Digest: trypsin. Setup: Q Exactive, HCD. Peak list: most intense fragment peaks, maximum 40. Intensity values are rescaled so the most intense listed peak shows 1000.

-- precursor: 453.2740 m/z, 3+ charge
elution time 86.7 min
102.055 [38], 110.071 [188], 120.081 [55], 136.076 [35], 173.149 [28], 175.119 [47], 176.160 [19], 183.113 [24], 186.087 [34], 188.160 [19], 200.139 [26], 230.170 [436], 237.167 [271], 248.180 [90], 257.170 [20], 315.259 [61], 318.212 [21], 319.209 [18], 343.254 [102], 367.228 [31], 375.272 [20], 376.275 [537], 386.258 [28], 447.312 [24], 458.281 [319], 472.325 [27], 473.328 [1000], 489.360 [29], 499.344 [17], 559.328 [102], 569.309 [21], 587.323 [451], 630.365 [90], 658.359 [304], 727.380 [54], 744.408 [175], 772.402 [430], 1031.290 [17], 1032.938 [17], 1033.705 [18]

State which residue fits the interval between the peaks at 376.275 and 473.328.
The interval measures 97.053 and matches proline (P), residue mass 97.053.

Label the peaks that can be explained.
mz,ion
473.328,y2
376.275,y1
587.323,b3
230.170,whole tag
772.402,b5
458.281,b2
658.359,b4
237.167,y2(2+)
744.408,a5
559.328,a3
343.254,b1
630.365,a4
315.259,a1
102.055,imm(E)
186.087,internal-AN
569.309,b3-H2O

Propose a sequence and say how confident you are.
1. (+229.16)-LDEANLPK(+229.16) | confident

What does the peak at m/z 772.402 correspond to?
The peak at m/z 772.402 comes from b5, that is, the first 5 residues (LDEAN), charge 1+.